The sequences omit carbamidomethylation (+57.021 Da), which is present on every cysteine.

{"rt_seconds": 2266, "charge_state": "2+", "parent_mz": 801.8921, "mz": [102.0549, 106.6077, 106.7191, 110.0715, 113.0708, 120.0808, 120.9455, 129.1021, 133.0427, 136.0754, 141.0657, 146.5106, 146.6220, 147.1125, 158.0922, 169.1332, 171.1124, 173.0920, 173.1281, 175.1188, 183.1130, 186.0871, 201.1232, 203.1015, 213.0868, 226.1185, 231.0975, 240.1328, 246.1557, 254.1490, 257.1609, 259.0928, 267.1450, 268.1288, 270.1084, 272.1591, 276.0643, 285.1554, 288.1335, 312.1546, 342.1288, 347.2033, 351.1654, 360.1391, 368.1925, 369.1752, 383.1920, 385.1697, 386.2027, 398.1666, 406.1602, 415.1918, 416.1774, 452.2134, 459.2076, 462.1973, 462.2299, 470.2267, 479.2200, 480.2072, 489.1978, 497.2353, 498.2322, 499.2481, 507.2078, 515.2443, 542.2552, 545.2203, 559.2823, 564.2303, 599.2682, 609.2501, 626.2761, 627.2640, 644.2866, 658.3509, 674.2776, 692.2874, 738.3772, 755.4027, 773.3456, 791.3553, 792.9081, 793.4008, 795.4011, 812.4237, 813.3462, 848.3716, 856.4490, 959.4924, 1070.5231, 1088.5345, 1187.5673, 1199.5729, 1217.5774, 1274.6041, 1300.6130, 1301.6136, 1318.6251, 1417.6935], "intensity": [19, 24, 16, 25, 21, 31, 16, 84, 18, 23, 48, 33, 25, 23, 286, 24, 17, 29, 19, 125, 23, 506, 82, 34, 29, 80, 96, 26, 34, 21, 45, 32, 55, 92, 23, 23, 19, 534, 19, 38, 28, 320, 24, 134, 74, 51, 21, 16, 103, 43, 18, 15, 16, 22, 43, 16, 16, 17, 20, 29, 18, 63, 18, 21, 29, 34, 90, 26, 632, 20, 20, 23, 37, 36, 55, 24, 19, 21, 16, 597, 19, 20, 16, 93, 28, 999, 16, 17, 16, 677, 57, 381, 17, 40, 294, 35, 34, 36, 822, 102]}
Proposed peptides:
- NAVTQ(deam)EFGPVPDTAR	confident
Elemental formula: C69H107N19O25
Theoretical neutral mass: 1601.7686 Da
Bond coverage: 13 of 14
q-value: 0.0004
Protein match: Aconitate hydratase, mitochondrial (ACO2, Q99798)
Species: Homo sapiens
Order taken from the database: N1-A2
Assigned peaks: 102.0549 = imm E; 120.0808 = imm F; 158.0922 = a2; 171.1124 = int. AV; 173.0920 = int. TA; 173.1281 = int. VT-CO; 175.1188 = y1; 183.1130 = int. VT-H2O; 186.0871 = b2; 201.1232 = int. VT; 203.1015 = int. TQ(deam)-CO; 213.0868 = int. PD; 231.0975 = int. TQ(deam); 246.1557 = y2; 254.1490 = int. GPV; 257.1609 = a3; 259.0928 = int. Q(deam)E; 267.1450 = b3-H2O; 268.1288 = b3-NH3; 272.1591 = int. AVT; 285.1554 = b3; 312.1546 = int. VPD; 342.1288 = int. TQ(deam)E-H2O; 347.2033 = y3; 360.1391 = int. TQ(deam)E; 368.1925 = b4-H2O; 369.1752 = b4-NH3; 385.1697 = int. PDTA; 386.2027 = b4; 406.1602 = int. Q(deam)EF; 459.2076 = int. VTQ(deam)E; 462.2299 = y4; 497.2353 = b5-H2O; 507.2078 = int. TQ(deam)EF; 515.2443 = b5; 542.2552 = y5-NH3; 559.2823 = y5; 626.2761 = b6-H2O; 627.2640 = b6-NH3; 644.2866 = b6; 658.3509 = y6; 738.3772 = y7-NH3; 755.4027 = y7; 773.3456 = b7-H2O; 791.3553 = b7; 795.4011 = y8-NH3; 812.4237 = y8; 848.3716 = b8; 959.4924 = y9; 1070.5231 = y10-H2O; 1088.5345 = y10; 1199.5729 = y11-H2O; 1217.5774 = y11; 1300.6130 = y12-H2O; 1301.6136 = y12-H2O iso1; 1318.6251 = y12; 1417.6935 = y13

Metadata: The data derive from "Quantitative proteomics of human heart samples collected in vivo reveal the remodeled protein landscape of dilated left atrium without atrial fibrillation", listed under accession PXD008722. The sample analysed here came from Homo sapiens. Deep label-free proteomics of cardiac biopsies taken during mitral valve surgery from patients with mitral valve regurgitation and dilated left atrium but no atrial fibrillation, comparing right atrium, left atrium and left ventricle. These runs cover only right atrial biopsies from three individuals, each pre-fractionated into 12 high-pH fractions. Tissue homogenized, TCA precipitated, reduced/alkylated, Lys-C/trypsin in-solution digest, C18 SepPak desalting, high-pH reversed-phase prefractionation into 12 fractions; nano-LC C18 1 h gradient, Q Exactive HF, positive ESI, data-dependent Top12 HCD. Conditions of this sample: material: right atrium biopsy; clinical group: mitral valve regurgitation; fraction: 9. The proteins had been digested by trypsin. Ion dissociation was performed by HCD.